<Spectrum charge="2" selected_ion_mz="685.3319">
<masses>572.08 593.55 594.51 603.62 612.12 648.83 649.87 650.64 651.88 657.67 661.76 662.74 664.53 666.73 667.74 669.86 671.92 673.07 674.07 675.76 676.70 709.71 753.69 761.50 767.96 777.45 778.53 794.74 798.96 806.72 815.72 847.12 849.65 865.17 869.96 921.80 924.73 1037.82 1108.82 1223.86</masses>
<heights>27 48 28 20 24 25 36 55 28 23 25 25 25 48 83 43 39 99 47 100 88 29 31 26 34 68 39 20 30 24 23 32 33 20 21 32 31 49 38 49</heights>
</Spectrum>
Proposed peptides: {"GRDWFDFIADK": "very high, 99%"}
PTMs: none; Formula: C64H88N16O18; Calculated monoisotopic mass: 1368.6463 Da; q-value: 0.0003; From protein: CBS domain-containing protein (SELMODRAFT_139940, D8QN43); Position in protein: 266-276; Neutral mass: 1368.649 Da; Stretches of unproven order: G1-F5
Matched peaks: 593.55 = y5+; 662.74 = b5+; 777.45 = b6+; 778.53 = b6+ 13C; 924.73 = b7+; 1037.82 = b8+; 1108.82 = b9+; 1223.86 = b10+

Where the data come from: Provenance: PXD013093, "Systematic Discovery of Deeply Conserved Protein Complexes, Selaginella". Organism of origin: Selaginella moellendorffii. Sample conditions: run type: fraction series; material: green tissue; extract: native protein extract, size exclusion chromatography; fraction: SEC fraction 20. The peptides result from digestion with trypsin. MS/MS acquired on Orbitrap Fusion Lumos. Fragment m/z values are accurate only to about 0.5.